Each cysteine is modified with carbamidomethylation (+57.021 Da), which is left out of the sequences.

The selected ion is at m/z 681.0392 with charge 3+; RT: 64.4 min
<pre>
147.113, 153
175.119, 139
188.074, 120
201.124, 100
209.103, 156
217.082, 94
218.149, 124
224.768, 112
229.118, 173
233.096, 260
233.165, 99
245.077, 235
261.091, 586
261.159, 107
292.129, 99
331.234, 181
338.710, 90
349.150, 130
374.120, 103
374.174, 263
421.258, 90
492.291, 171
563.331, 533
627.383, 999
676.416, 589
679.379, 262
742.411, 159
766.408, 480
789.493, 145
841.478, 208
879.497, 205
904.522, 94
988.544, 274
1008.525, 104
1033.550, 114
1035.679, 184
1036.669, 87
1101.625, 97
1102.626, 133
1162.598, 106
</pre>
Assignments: 147.113 (y1+ +K), 218.149 (y2+ +A), 331.234 (y3+ +L), 679.379 (y6+ +GYQ), 766.408 (y7+ +S), 879.497 (y8+ +L), 1008.525 (y9+ +E), 209.103 (b2+ +HA), 421.258 (b4+ +VL), 492.291 (b5+ +A), 563.331 (b6+ +A), 676.416 (b7+ +L), 338.710 (b7++), 789.493 (b8+ +L), 904.522 (b9+ +D), 1033.550 (b10+ +E), 1162.598 (b11+ +E), 201.124 (y2-NH3+), 217.082 (int(DE-CO)), 229.118 (int(LD)), 245.077 (int(DE)), 292.129 (int(YQ)), 349.150 (int(GYQ)), 374.120 (int(DEE))
Plausible peptides:
- HAVLAALLDEELSGYQLAK (firm, 99%)
Elemental formula: C92H149N23O29; Mass error: +3.2 ppm; Matched intensity: 54%; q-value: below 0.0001; Precursor neutral mass: 2040.096 Da; Order taken from the database: H1-A2, V3-L4, G14-Q16

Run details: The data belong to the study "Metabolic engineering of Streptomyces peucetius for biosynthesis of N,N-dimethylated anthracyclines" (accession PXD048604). Source species: Streptomyces peucetius subsp. caesius. The proteins were cleaved with trypsin. Instrument used: Q Exactive HF. Fragmentation used: HCD.